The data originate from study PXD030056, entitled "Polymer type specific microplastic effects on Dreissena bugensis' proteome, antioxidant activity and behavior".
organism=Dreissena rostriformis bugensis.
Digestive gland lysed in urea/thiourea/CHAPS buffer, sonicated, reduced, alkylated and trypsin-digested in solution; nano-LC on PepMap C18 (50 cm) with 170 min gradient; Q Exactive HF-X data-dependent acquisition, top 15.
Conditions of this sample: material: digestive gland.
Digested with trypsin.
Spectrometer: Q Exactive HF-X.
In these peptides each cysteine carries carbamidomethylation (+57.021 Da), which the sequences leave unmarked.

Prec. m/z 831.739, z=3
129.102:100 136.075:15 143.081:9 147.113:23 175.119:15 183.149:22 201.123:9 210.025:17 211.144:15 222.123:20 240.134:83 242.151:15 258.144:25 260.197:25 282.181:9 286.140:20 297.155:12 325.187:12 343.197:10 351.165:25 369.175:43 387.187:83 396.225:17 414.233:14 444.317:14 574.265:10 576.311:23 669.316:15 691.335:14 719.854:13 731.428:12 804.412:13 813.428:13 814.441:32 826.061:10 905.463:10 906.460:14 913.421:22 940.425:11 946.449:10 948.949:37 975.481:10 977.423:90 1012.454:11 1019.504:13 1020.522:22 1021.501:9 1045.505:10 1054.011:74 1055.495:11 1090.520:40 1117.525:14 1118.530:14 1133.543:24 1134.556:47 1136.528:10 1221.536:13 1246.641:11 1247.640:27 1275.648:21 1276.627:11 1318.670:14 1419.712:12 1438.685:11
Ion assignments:
147.11	y1 +K
260.20	y2 +L
444.32	y4 +AL
731.43	y7 +SAE
1090.52	y10 +DED
1275.65	y12 +GK
1438.69	y13 +Y
719.85	y13^2
913.42	y17^2
948.95	y18^2 +A
1054.01	y20^2 +PI
1118.53	y21^2 +E
258.14	b2 +EK
387.19	b3 +E
1055.50	b10
129.10	y1-H2O
940.43	y18-NH3^2
1045.51	y20-NH3^2
240.13	b2-H2O
369.18	b3-H2O
826.06	parent-NH3^3
183.15	internal-PI-CO
211.14	internal-PI
282.18	internal-PIA
136.08	imm(Y)
Possible sequences: {"EKEPIASNADYGKDEDSAEALLK": 0.99}
Mods: none | Intensity explained: 52% | Bonds covered: 11 of 22 | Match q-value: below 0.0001